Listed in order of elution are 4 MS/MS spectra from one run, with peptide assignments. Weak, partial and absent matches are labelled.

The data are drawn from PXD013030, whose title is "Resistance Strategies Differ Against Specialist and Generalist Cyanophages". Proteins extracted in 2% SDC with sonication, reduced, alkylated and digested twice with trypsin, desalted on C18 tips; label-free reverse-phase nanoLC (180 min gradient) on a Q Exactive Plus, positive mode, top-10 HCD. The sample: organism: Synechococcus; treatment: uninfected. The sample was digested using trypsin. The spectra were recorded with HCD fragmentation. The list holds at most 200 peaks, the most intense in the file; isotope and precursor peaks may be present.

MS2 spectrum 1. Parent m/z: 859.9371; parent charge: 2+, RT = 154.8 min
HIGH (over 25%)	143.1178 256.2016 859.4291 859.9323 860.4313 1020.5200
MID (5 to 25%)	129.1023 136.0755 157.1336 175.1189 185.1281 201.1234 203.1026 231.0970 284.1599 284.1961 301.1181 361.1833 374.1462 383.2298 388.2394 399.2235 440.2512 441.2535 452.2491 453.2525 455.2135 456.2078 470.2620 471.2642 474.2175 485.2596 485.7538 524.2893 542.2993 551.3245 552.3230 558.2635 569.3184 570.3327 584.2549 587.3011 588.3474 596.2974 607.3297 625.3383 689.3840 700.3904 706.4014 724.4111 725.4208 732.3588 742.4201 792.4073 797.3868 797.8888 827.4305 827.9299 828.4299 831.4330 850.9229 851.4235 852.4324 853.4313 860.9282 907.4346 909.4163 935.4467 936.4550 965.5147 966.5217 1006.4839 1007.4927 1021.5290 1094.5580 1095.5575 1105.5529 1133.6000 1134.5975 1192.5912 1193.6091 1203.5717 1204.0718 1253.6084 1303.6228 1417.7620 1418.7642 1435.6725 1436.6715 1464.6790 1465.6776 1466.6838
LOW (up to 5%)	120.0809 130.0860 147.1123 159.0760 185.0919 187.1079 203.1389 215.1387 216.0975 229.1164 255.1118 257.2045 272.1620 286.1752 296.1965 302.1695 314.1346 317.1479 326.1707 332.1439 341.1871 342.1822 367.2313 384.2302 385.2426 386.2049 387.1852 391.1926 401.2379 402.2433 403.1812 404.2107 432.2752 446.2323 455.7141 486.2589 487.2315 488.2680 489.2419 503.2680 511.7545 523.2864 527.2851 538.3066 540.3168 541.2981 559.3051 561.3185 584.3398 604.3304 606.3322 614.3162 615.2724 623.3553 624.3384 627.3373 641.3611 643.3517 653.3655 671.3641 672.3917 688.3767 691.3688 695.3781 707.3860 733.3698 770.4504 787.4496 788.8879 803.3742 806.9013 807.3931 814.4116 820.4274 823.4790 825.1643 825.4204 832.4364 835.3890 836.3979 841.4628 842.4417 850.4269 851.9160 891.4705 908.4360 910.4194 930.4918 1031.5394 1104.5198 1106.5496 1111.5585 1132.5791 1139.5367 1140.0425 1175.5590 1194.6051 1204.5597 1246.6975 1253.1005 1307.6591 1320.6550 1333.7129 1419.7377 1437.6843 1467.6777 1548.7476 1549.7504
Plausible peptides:
1. [Carbamidomethyl]-ILDQSVADMQSDLVK - 0.60
2. another sequence or form - 0.40
Fragment assignments: [(147.1123, "y1"), (561.3185, "y5"), (689.3840, "y6"), (820.4274, "y7"), (935.4467, "y8"), (1006.4839, "y9"), (1105.5529, "y10"), (1192.5912, "y11"), (1320.6550, "y12"), (1435.6725, "y13"), (1548.7476, "y14"), (284.1961, "b2"), (399.2235, "b3"), (527.2851, "b4"), (614.3162, "b5"), (129.1023, "y1-H2O"), (130.0860, "y1-NH3"), (671.3641, "y6-H2O"), (1175.5590, "y11-NH3"), (1303.6228, "y12-NH3"), (596.2974, "b5-H2O"), (695.3781, "b6-H2O"), (143.1178, "a1"), (256.2016, "a2"), (850.9229, "precursor-H2O++"), (859.9323, "precursor++"), (386.2049, "int QSVA"), (257.2045, "a2 isotope"), (851.4235, "precursor-H2O++ isotope"), (936.4550, "y8 isotope"), (1007.4927, "y9 isotope"), (1106.5496, "y10 isotope"), (1436.6715, "y13 isotope"), (1437.6843, "y13 2nd isotope"), (1549.7504, "y14 isotope")]

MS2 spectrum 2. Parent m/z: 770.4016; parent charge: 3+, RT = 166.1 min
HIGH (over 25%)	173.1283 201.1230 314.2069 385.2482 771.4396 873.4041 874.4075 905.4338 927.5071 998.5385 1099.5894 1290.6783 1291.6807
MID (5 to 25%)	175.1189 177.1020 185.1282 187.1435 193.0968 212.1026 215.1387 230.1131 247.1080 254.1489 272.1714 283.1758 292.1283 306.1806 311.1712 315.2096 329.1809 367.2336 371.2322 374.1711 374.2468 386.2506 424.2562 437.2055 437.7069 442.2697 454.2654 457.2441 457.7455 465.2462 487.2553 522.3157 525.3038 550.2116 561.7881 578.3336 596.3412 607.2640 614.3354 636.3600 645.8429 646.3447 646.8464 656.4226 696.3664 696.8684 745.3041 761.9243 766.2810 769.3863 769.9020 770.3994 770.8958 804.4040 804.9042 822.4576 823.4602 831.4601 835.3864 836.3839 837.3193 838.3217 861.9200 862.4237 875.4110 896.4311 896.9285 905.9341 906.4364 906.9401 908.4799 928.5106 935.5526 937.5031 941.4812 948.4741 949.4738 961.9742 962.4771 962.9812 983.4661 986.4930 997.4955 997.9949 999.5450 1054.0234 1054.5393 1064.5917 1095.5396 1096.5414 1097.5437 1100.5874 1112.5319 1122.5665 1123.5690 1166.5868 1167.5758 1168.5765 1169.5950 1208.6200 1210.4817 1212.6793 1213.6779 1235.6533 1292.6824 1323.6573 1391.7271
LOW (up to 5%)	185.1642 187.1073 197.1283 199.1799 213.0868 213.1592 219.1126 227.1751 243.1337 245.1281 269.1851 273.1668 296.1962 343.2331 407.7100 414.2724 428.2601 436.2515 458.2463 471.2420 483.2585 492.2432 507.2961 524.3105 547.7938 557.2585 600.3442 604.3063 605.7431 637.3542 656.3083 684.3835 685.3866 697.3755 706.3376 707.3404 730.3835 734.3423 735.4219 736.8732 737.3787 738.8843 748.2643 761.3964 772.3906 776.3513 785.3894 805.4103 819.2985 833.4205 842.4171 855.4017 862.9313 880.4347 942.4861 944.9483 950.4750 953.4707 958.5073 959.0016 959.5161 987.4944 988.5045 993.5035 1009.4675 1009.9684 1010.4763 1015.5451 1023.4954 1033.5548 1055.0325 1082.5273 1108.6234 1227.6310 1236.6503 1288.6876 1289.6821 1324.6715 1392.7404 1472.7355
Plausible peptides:
1. SLLALSDSETPEEISVNHPLR selected as M+2 - 0.99
Fragment assignments: [(175.1189, "y1"), (522.3157, "y4"), (636.3600, "y5"), (735.4219, "y6"), (822.4576, "y7"), (1064.5917, "y9"), (1290.6783, "y11"), (645.8429, "y11++"), (1391.7271, "y12"), (696.3664, "y12++"), (804.4040, "y14++"), (861.9200, "y15++"), (905.4338, "y16++"), (997.4955, "y18++"), (201.1230, "b2"), (314.2069, "b3"), (385.2482, "b4"), (961.9742, "b18++"), (896.4311, "y16-H2O++"), (296.1962, "b3-H2O"), (367.2336, "b4-H2O"), (1096.5414, "b11-H2O"), (173.1283, "a2"), (315.2096, "b3 isotope"), (386.2506, "b4 isotope"), (646.3447, "y11++ isotope"), (646.8464, "y11++ 2nd isotope"), (696.8684, "y12++ isotope"), (697.3755, "y12++ 2nd isotope"), (804.9042, "y14++ isotope"), (805.4103, "y14++ 2nd isotope"), (823.4602, "y7 isotope"), (862.4237, "y15++ isotope"), (862.9313, "y15++ 2nd isotope"), (896.9285, "y16-H2O++ isotope"), (905.9341, "y16++ isotope"), (906.4364, "y16++ 2nd isotope"), (906.9401, "y16++ 3rd isotope"), (962.4771, "b18++ isotope"), (962.9812, "b18++ 2nd isotope"), (997.9949, "y18++ isotope"), (1097.5437, "b11-H2O isotope"), (1291.6807, "y11 isotope"), (1292.6824, "y11 2nd isotope"), (1392.7404, "y12 isotope")]

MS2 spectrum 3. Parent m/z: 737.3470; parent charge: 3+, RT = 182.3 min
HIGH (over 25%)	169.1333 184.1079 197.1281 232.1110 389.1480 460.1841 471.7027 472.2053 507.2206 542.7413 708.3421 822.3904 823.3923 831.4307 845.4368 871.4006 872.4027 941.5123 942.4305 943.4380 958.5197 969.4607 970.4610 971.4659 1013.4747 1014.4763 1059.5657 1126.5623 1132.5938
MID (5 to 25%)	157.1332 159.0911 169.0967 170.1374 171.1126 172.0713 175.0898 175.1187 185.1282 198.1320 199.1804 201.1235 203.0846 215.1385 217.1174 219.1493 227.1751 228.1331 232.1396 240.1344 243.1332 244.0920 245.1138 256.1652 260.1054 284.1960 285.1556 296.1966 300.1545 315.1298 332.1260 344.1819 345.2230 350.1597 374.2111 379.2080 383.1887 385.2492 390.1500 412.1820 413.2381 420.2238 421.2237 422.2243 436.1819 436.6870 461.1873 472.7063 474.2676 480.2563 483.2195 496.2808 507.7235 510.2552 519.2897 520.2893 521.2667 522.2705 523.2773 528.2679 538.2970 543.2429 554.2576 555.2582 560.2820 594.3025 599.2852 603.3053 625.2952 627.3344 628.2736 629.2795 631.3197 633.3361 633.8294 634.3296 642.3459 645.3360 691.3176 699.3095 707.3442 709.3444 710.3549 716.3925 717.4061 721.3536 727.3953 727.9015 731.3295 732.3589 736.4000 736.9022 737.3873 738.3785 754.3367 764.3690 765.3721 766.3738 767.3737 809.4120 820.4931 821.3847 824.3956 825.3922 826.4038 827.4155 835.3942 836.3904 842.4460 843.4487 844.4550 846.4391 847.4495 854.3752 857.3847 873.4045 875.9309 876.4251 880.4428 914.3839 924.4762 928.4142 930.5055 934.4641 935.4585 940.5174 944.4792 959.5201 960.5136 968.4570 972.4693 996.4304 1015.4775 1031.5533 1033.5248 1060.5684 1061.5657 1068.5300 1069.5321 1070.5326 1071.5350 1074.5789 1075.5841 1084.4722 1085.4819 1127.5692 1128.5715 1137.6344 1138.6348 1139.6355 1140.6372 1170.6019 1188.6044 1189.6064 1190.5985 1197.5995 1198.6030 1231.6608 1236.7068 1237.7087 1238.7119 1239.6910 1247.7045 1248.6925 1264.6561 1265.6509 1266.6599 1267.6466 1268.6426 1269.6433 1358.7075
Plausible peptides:
1. [Carbamidomethyl]-AMEAPAAGDAAALAAYNNTFGR - 0.30
2. AME[Carbamidomethyl]APAAGDAAALAAYNNTFGR - 0.15
3. AM[Carbamidomethyl]EAPAAGDAAALAAYNNTFGR - 0.15
4. another sequence or form - 0.40
The fragments leave the site open.
Fragment assignments, assuming the first: [(175.1187, "y1"), (232.1396, "y2"), (379.2080, "y3"), (480.2563, "y4"), (594.3025, "y5"), (708.3421, "y6"), (871.4006, "y7"), (942.4305, "y8"), (1013.4747, "y9"), (1126.5623, "y10"), (1197.5995, "y11"), (1268.6426, "y12"), (875.9309, "y18++"), (260.1054, "b2"), (389.1480, "b3"), (460.1841, "b4"), (628.2736, "b6"), (699.3095, "b7"), (1084.4722, "b12"), (691.3176, "y6-NH3"), (854.3752, "y7-NH3"), (232.1110, "a2"), (240.1344, "int APA"), (244.0920, "int AGD"), (256.1652, "int AAL"), (315.1298, "int AAGD"), (332.1260, "int MEA"), (412.1820, "int PAAGD"), (483.2195, "int PAAGDA"), (390.1500, "b3 isotope"), (461.1873, "b4 isotope"), (629.2795, "b6 isotope"), (709.3444, "y6 isotope"), (872.4027, "y7 isotope"), (873.4045, "y7 2nd isotope"), (876.4251, "y18++ isotope"), (943.4380, "y8 isotope"), (1014.4763, "y9 isotope"), (1015.4775, "y9 2nd isotope"), (1085.4819, "b12 isotope"), (1127.5692, "y10 isotope"), (1128.5715, "y10 2nd isotope"), (1198.6030, "y11 isotope"), (1269.6433, "y12 isotope")]

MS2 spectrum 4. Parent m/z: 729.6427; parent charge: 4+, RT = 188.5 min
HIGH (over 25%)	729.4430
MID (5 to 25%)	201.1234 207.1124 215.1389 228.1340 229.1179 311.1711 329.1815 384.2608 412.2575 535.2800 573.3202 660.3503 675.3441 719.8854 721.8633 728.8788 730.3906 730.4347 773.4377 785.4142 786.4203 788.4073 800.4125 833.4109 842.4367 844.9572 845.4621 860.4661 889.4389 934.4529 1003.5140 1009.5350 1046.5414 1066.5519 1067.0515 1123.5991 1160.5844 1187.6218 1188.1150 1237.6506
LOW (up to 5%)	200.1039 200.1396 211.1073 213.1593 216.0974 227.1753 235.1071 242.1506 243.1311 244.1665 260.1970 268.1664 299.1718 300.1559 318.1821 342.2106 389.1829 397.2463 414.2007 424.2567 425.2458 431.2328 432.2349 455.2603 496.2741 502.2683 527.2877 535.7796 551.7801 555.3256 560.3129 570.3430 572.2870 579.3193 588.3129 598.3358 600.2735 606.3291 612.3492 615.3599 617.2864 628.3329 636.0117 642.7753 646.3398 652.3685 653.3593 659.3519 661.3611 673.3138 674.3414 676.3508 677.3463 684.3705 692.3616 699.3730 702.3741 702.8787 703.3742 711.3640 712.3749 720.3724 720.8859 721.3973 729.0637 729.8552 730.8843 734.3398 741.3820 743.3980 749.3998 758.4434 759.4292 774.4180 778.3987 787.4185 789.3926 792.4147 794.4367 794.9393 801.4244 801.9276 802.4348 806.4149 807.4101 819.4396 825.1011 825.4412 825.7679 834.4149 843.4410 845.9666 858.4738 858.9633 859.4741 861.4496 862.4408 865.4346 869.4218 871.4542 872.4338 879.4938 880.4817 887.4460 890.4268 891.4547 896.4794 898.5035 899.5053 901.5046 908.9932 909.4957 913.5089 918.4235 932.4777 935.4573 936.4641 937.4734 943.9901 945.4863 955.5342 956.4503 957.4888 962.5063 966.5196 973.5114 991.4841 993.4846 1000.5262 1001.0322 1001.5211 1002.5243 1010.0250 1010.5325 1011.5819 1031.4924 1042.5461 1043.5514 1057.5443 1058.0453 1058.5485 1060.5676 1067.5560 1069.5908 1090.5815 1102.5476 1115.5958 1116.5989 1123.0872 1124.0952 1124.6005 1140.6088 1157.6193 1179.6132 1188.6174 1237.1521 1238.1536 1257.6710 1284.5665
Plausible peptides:
1. LNTIVELNSNTINK[Carboxymethyl]YELITETGHLK - 0.70
2. another sequence or form - 0.30
Fragment assignments: [(260.1970, "y2"), (555.3256, "y5"), (684.3705, "y6"), (785.4142, "y7"), (898.5035, "y8"), (1011.5819, "y9"), (1140.6088, "y10"), (535.2800, "y13+++"), (858.9633, "y14++"), (909.4957, "y15++"), (966.5196, "y16++"), (749.3998, "y19+++"), (792.4147, "y20+++"), (825.4412, "y21+++"), (228.1340, "b2"), (329.1815, "b3"), (1009.5350, "b17++"), (957.4888, "y16-H2O++"), (1001.5211, "y17-NH3++"), (1058.0453, "y18-H2O++"), (1179.6132, "y20-NH3++"), (211.1073, "b2-NH3"), (311.1711, "b3-H2O"), (424.2567, "b4-H2O"), (425.2458, "b4-NH3"), (652.3685, "b6-H2O"), (653.3593, "b6-NH3"), (879.4938, "b8-H2O"), (880.4817, "b8-NH3"), (943.9901, "b16-H2O++"), (1000.5262, "b17-H2O++"), (1057.5443, "b18-NH3++"), (200.1396, "a2"), (786.4203, "y7 isotope"), (787.4185, "y7 2nd isotope"), (899.5053, "y8 isotope"), (1001.0322, "b17-H2O++ isotope"), (1058.5485, "y18-H2O++ isotope")]